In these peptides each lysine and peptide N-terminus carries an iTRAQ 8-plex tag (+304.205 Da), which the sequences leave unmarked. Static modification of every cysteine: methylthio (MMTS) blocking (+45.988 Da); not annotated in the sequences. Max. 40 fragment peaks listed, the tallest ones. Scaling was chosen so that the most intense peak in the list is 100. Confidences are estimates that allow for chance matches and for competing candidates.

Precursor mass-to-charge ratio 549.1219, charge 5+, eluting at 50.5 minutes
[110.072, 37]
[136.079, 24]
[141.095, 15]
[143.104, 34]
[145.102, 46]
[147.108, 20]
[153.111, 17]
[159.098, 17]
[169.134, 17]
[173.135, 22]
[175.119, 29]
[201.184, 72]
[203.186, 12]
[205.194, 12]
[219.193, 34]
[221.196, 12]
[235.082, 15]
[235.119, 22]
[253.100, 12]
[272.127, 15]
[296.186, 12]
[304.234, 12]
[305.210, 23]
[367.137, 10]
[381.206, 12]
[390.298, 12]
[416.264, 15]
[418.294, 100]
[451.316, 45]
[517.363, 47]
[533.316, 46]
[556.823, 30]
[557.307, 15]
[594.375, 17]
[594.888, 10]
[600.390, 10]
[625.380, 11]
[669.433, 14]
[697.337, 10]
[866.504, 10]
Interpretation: LVTSIGDVVNHDPVVGDRLK
Certainty: tentative, 60%
Assigned peaks: 110.072 -> H immonium; 367.137 -> int. NHD; 390.298 -> a1; 418.294 -> b1; 451.316 -> y1; 517.363 -> b2; 594.375 -> y8 2+

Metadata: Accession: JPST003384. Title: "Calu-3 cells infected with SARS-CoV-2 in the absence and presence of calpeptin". The sample is from Homo sapiens. Sample details: strain: Calu-3; material: cells. Digest: trypsin. Note that the instrument was TripleTOF 5600.